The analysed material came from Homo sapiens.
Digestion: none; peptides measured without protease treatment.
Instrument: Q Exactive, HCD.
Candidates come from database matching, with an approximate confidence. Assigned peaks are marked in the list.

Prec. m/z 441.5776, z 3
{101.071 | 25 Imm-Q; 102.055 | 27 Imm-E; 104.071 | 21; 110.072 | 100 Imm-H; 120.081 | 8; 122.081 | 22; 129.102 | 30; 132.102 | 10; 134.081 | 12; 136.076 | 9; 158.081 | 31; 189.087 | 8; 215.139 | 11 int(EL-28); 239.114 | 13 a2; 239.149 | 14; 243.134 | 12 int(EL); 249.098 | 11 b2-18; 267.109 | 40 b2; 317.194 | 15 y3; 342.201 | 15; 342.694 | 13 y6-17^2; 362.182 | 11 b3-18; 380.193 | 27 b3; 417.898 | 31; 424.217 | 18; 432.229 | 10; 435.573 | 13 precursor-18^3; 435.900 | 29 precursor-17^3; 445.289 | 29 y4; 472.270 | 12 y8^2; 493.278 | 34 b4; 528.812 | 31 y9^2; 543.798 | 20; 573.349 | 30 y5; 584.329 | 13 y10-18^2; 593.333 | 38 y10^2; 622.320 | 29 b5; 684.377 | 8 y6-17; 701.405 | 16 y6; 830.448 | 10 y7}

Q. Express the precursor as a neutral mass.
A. 1321.711 Da, obtained as 3 × (m/z − 1.00728).

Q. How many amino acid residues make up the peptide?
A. Residues: 11.

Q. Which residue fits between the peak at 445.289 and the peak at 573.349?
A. gap=128.060; residue=glutamine (Q); residue mass=128.059

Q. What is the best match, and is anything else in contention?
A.
1) HELLEQQKRAA, confident, 99%

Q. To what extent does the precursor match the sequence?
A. The calculated m/z equals 441.5774; accordingly, the error equals +0.5 ppm.

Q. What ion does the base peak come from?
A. Identity of m/z 110.072: Imm-H - the immonium ion of histidine.

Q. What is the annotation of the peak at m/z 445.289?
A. m/z 445.289 is identified as y4, representing the last 4 residues (KRAA), charge 1+.